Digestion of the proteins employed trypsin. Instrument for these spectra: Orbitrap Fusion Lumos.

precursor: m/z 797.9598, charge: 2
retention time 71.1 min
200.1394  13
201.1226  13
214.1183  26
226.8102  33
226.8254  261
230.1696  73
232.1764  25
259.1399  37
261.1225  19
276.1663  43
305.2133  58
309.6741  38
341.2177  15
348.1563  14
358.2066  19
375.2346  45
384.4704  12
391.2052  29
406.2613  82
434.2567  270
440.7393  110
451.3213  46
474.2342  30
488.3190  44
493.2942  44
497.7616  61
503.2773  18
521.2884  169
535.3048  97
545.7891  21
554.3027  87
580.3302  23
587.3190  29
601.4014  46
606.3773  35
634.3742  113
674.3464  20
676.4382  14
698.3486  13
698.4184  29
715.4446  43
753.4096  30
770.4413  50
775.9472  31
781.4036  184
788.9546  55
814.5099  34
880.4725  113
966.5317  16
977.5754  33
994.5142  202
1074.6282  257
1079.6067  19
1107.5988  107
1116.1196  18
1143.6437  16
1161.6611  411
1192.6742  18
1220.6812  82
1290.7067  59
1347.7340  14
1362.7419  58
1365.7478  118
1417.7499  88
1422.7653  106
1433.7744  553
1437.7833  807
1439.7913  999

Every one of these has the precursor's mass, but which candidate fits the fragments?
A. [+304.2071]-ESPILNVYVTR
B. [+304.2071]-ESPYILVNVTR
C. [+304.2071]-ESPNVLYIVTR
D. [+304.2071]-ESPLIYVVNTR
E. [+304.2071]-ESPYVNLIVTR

Pick E, [+304.2071]-ESPYVNLIVTR.

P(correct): 99%
Labelled peaks:
259.14  y2-NH3
276.17  y2
305.21  cleaved tag
341.22  NLI internal
348.16  SPY internal
358.21  y3-NH3
375.23  y3
406.26  a1
434.26  b1
474.23  PYVN internal
488.32  y4
493.29  a2
503.28  b2-H2O
521.29  b2
587.32  PYVNL internal
601.40  y5
698.42  y6-NH3
715.44  y6
753.41  a4
781.40  b4
788.95  p-H2O++
814.51  y7
880.47  b5
977.58  y8
994.51  b6
1074.63  y9
1079.61  a7
1107.60  b7
1143.64  y10-H2O
1161.66  y10
1220.68  b8